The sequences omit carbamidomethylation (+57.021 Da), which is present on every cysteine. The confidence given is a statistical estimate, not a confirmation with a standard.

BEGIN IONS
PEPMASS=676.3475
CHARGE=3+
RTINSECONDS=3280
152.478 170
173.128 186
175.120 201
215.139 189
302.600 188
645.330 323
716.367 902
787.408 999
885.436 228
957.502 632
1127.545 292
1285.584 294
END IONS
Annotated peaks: 175.120 y1 | 645.330 y6 | 716.367 y7 | 787.408 y8 | 957.502 y10 | 885.436 b9 | 1127.545 b12
Call: RPVTSDASANAGLAAAEQAAR
Estimated probability: 90%
Mods: none; Chemical formula: C82H139N29O31; Error: +0.7 ppm; Share of listed intensity explained: 78%; Bonds covered: 7 of 20; Observed mass: 2026.021 Da

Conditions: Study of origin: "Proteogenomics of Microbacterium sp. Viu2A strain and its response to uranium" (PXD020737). Taxonomy: Microbacterium sp. Sample details: strain: Viu2A. The peptides result from digestion with trypsin. Spectra from Q Exactive HF.